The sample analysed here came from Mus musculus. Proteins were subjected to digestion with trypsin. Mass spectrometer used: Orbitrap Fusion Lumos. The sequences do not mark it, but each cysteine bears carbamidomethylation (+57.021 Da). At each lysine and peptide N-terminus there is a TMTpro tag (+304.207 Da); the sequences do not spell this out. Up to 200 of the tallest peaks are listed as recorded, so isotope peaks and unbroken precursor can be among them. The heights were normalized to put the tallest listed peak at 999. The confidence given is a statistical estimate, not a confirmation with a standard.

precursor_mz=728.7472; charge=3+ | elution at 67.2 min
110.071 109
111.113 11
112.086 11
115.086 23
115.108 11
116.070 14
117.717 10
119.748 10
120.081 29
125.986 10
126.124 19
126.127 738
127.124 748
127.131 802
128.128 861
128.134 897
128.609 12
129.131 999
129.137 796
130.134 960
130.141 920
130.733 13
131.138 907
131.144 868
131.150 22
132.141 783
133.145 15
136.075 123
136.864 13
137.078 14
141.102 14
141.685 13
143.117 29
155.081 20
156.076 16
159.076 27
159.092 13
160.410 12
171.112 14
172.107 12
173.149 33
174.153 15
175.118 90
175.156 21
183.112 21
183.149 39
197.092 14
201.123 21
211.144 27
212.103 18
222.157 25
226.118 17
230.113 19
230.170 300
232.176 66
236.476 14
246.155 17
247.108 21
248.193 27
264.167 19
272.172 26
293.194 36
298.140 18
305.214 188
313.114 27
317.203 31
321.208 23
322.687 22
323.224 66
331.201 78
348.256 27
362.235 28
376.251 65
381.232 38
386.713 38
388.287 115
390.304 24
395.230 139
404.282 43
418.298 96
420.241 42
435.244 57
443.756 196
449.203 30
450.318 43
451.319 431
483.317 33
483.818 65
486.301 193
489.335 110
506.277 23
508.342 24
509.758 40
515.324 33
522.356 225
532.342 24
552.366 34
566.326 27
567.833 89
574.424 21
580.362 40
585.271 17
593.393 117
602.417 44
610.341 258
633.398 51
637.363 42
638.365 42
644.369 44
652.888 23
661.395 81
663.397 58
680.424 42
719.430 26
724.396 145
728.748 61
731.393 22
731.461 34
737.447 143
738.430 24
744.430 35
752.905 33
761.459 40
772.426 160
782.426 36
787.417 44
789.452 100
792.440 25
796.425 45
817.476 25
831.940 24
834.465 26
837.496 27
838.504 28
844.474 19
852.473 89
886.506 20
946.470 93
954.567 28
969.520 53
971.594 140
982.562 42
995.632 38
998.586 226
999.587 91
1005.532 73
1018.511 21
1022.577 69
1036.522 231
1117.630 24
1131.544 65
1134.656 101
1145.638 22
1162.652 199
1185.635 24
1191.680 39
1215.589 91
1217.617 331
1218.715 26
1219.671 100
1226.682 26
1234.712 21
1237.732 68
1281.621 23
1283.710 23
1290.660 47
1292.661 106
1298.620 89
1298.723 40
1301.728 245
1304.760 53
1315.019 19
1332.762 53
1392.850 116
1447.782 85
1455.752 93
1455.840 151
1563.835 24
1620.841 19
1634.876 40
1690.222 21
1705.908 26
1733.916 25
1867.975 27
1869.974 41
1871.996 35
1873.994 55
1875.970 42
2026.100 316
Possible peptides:
  RAEQPLYGLDGSAAK (99%)
Mods: only the fixed ones | Molecular formula: C84[13C]14H160N22[15N]4O29 | Calculated monoisotopic mass: 2183.2196 Da | Share of listed intensity explained: 70% | Bonds covered: 12 of 14 | Protein match: Serine/threonine-protein kinase tousled-like 2 (Tlk2, O55047) | Protein's organism: Mus musculus | Precursor neutral mass: 2183.220 Da | Stretches of unproven order: R1-E3
Fragment annotation: 112.086 imm. R-NH3, 126.124 reporter ion, 126.127 reporter ion, 127.124 reporter ion, 127.131 reporter ion, 128.128 reporter ion, 128.134 reporter ion, 129.131 reporter ion, 129.137 reporter ion, 130.134 reporter ion, 130.141 reporter ion, 131.138 reporter ion, 131.144 reporter ion, 131.150 reporter ion, 132.141 reporter ion, 133.145 reporter ion, 136.075 imm. Y, 137.078 imm. Y M+1, 212.103 internal SAA-H2O, 230.113 internal SAA, 305.214 whole tag, 322.687 b3-NH3²⁺, 331.201 b3²⁺, 386.713 b4-NH3²⁺, 395.230 b4²⁺, 435.244 b5-NH3²⁺, 443.756 b5²⁺, 449.203 internal YGLD, 451.319 y1, 515.324 b2-NH3, 522.356 y2, 593.393 y3, 610.341 b8²⁺, 633.398 a3, 644.369 b3-NH3, 661.395 b3, 663.397 y4-NH3, 680.424 y4, 719.430 y5-H2O, 724.396 b10²⁺, 728.748 prec³⁺, 737.447 y5, 752.905 b11²⁺, 761.459 a4, 772.426 b4-NH3, 787.417 b12-H2O²⁺, 789.452 b4, 796.425 b12²⁺, 831.940 b13²⁺, 834.465 y6-H2O, 852.473 y6, 886.506 b5, 982.562 b6-NH3, 1022.577 y8, 1134.656 a7, 1162.652 b7, 1185.635 y9, 1191.680 a8, 1219.671 b8, 1298.723 y10, 1304.760 a9, 1332.762 b9, 1447.782 b10, 1634.876 y13-H2O, 1705.908 y14-H2O, 1733.916 b14